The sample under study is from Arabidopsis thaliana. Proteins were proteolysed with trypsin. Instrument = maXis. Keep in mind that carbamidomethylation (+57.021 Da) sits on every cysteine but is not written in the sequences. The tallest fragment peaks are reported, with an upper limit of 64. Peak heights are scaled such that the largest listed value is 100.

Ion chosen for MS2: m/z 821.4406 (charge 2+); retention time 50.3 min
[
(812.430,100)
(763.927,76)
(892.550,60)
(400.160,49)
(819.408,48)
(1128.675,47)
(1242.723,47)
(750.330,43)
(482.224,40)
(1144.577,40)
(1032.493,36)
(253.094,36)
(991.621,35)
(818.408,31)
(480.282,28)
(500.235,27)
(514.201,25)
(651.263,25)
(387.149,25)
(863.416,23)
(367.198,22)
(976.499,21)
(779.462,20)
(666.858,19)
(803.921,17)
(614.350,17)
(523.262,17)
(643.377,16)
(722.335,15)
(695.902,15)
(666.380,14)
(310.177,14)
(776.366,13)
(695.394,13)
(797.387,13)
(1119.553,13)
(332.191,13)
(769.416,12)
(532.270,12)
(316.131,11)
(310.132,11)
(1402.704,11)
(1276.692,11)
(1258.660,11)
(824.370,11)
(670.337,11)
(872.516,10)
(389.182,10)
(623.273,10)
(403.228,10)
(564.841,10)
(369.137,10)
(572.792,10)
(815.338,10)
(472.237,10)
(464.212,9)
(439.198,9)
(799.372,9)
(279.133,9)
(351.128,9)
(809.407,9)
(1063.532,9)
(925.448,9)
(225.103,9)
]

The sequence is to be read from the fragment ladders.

The precursor at m/z 821.4406, charge 2+, has a neutral mass of 1640.867 Da.

Reading the y ions from the C-terminus, with water plus a proton (19.018) as the start:
y2 310.177: +291.159 = a gap consistent with K + Y
y3 367.198: +57.021 = G
y4 480.282: +113.084 = L/I
y ion 666.380: +186.098 = a gap consistent with W, or S + V
y ion 779.462: +113.082 = L/I
y ion 892.550: +113.088 = L/I
y ion 991.621: +99.071 = V
y ion 1128.675: +137.054 = H
y ion 1242.723: +114.048 = N
From: last y ion; to: whole peptide (MH+); difference: 399.15 = residues not identified by this step

b series read N-terminus first; origin at a proton (1.007):
b2 253.094: +252.087 = a gap consistent with D + H
b3 400.160: +147.066 = F
b4 514.201: +114.041 = N
b5 651.263: +137.062 = H
b6 750.330: +99.067 = V
b7 863.416: +113.086 = L/I
b8 976.499: +113.083 = L/I
b9 1063.532: +87.033 = S

Across the two ladders, b 1063.532 to the complement of y 480.282: 99.07 = V

Together the steps give [gap 252.087]FNHVLLSVLG[gap 291.159], with each open stretch written as its mass. Each L may be isoleucine.

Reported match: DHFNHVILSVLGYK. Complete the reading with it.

252.087 Da is DH, whose residues add up to 252.086.
291.159 Da is YK, whose residues add up to 291.158.
The peptide's calculated mass is 1640.867 Da.

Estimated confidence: 0.99
Peak labels:
b2	253.094
y2	310.177
y3	367.198
b3	400.160
y4	480.282
b4	514.201
b9-H2O 2+	523.262
b9 2+	532.270
y10 2+	564.841
b10-H2O 2+	572.792
b5	651.263
y6	666.380
b12 2+	666.858
y12 2+	695.394
a6	722.335
b6	750.330
y13 2+	763.927
y7	779.462
precursor-H2O 2+	812.430
b7	863.416
y8	892.550
b8	976.499
y9	991.621
b9	1063.532
y10	1128.675
b10-H2O	1144.577
y11	1242.723
b11-NH3	1258.660